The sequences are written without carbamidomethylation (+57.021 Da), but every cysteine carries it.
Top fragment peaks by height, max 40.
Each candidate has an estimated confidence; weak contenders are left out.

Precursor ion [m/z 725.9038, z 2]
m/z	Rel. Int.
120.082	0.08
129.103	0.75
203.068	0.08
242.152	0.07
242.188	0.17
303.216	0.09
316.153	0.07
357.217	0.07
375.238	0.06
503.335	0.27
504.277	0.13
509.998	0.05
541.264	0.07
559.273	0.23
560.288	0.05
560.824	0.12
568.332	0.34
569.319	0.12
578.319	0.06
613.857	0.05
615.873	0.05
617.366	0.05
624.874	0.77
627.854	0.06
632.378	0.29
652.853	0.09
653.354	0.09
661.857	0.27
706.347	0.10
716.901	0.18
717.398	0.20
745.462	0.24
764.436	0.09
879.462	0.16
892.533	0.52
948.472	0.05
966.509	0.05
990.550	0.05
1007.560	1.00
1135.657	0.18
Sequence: SDLKDFLESIRK
Assignment confidence: 0.99
Modified residues: none | Calculated monoisotopic mass: 1449.7827 Da | Precursor mass error: +7.1 ppm | Residues the ladder does not order: S1-D2, S9-I10
Interpreted peaks: y8 1007.560, y10 2+ 624.874, y1-H2O 129.103, y7 892.533, y9 2+ 568.332, y5 632.378, y4 503.335, y6 745.462, b5 559.273, precursor-NH3 2+ 717.398, y9 1135.657, precursor-H2O 2+ 716.901, internal-LK 242.188, b6 706.347, b11 2+ isotope 653.354, b11 2+ 652.853, y2 303.216, immonium F 120.082, b2 203.068, internal-DLK 357.217, b3 316.153, b5-H2O 541.264, b8 948.472, y10-H2O 2+ 615.873

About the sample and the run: Biological source: Homo sapiens. The technique used to fragment the peptides was HCD.